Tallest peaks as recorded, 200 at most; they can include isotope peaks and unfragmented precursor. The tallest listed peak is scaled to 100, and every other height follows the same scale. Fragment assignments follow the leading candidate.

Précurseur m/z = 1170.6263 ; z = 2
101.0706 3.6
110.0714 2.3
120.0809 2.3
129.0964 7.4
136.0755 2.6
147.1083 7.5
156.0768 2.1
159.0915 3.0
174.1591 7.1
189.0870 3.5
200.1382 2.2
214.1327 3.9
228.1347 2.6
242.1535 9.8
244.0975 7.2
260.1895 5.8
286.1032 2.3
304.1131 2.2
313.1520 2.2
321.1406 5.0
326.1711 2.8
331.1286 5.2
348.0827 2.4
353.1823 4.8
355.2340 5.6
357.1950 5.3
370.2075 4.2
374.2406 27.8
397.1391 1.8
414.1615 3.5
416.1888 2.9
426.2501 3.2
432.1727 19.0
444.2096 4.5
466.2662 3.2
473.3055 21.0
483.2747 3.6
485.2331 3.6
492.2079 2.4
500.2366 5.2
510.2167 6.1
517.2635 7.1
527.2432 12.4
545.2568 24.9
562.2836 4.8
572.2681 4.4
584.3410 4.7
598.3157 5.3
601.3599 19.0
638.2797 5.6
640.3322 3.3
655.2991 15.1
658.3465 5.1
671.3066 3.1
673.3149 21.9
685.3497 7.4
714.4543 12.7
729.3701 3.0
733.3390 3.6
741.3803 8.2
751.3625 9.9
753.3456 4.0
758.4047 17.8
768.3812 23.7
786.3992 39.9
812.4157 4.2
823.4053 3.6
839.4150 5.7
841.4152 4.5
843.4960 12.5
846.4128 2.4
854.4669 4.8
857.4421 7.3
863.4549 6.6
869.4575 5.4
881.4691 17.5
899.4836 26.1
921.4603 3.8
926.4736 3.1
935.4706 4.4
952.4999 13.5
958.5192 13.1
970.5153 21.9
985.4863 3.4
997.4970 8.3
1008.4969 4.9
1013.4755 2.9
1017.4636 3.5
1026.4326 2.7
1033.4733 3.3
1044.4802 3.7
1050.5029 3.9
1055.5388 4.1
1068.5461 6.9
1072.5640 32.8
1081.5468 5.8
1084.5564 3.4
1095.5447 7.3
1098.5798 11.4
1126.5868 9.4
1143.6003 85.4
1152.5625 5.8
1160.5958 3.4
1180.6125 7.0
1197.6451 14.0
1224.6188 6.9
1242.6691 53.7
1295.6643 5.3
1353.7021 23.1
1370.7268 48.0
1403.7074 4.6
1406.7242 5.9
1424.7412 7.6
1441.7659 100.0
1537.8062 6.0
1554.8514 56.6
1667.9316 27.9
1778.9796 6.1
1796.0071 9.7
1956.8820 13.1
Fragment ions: 1441.77 = y13; 1143.60 = y10; 1554.85 = y14; 1242.67 = y11; 1370.73 = y12; 786.40 = b7; 1072.56 = y9; 1667.93 = y15; 374.24 = y3; 899.48 = b8; 545.26 = b5; 768.38 = b7-18; 1353.70 = y12-17; 673.31 = b6; 970.52 = b9; 473.31 = y4; 432.17 = b4; 758.40 = a7; 881.47 = b8-18; 655.30 = b6-18; 1197.65 = b11; 958.52 = y8; 714.45 = y6; 843.50 = y7; 527.24 = b5-18; 1098.58 = b10; 1796.01 = y16; 1424.74 = y13-17; 517.26 = a5; 1180.61 = b11-17; 1778.98 = y16-17; 1081.55 = b10-17; 355.23 = internal LQL; 584.34 = y5-17; 444.21 = internal SDQL; 370.21 = internal QLQ; 1055.54 = y9-17; 485.23 = internal DQLQ; 101.07 = imm Q; 414.16 = b4-18; 189.09 = b2; 228.13 = internal QV; 286.10 = b3-18; 200.14 = internal QV-28; 304.11 = b3
Peptide: TSDQLQLLAQVANDELQVNIK, 99%
Modifications: none
Molecular formula: C100H170N28O36
Intensity explained: 69%
Precursor neutral mass: 2339.238 Da
Termini: one end was not made by the enzyme
Order not fixed by the main ion series: T1-S2, L16-Q17, N19-K21

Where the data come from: Digestion: trypsin.